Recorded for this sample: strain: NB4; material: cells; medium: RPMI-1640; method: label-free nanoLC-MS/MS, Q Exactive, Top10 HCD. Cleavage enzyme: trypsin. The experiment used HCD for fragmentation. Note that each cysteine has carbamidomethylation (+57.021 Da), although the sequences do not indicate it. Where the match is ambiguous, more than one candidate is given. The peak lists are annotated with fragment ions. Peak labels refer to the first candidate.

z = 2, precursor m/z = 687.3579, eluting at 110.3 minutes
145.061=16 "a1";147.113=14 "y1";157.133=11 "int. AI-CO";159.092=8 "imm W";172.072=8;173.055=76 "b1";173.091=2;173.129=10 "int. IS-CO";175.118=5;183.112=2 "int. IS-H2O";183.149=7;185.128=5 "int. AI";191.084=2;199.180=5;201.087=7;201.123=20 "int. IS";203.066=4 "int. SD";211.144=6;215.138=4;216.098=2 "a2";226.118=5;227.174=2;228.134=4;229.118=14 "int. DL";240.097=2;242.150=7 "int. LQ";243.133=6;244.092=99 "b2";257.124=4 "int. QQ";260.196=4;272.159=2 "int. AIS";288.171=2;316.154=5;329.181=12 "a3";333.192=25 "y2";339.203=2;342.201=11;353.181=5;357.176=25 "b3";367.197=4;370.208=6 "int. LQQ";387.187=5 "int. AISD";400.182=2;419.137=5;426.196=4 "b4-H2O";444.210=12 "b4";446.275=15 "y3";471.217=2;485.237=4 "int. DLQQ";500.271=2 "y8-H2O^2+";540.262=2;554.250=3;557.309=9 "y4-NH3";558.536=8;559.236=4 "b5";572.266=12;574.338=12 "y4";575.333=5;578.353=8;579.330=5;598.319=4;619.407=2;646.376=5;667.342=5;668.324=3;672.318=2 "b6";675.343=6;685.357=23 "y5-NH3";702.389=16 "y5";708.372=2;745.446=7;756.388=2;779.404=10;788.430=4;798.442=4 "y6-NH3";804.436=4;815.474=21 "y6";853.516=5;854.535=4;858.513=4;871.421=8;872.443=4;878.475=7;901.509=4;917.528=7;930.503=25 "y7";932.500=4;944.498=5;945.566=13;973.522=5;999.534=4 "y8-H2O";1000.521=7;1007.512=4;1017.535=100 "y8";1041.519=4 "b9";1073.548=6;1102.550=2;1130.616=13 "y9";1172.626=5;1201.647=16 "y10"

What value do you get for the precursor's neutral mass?
1372.701 Da, i.e. (m/z − 1.00728) × 2.

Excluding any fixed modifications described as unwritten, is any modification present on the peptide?
Yes, it is modified: carbamylation on the N-terminus.

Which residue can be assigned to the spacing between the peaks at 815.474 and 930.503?
Gap 115.029: aspartate (D), residue mass 115.027.

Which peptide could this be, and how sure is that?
{"(+43.01)-EAISDLQQLWK": "99%"}

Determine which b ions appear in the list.
b1, b2, b3, b4, b5, b6 and b9.

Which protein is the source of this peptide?
Signal recognition particle subunit SRP72 (SRP72, O76094), residues 465 to 475.

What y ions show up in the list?
y1, y2, y3, y4, y5, y6, y7, y8, y9 and y10.